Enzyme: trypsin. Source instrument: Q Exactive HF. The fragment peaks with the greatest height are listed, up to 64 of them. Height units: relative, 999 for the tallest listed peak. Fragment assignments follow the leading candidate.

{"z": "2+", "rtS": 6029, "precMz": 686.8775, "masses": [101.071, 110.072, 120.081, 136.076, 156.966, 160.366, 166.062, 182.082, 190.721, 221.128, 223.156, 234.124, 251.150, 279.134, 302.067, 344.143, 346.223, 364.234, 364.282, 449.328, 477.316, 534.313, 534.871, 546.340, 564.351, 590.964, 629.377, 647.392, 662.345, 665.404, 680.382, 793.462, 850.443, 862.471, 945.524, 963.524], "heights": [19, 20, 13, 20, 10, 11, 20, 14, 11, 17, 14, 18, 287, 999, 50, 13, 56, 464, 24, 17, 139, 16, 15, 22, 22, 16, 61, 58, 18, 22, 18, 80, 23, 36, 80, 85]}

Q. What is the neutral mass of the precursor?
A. From (m/z − 1.00728) × 2 we get 1371.740 Da.

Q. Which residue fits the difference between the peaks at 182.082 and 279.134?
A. The spacing comes out at 97.052. That corresponds to proline (P), residue mass 97.053.

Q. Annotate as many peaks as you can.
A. immonium Q 101.071 | immonium H 110.072 | immonium Y 136.076 | y_1 182.082 | a_2 223.156 | b_2 251.150 | y_2 279.134 | b_3-H2O 346.223 | b_3 364.234 | b_4 477.316 | b_5-H2O 546.340 | b_5 564.351 | b_6-H2O 647.392 | b_6 665.404 | b_7 793.462 | b_8-H2O 862.471 | b_9-H2O 963.524

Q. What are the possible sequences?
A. IHLISTQSTIPY (high)

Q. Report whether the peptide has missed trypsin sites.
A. It has none.

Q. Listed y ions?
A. y1 and y2.

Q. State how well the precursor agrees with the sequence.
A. Calculation gives m/z 686.8772, hence an error of +0.5 ppm.

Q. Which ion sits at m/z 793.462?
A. m/z 793.462 is identified as b_7, representing the first 7 residues (IHLISTQ), charge 1+.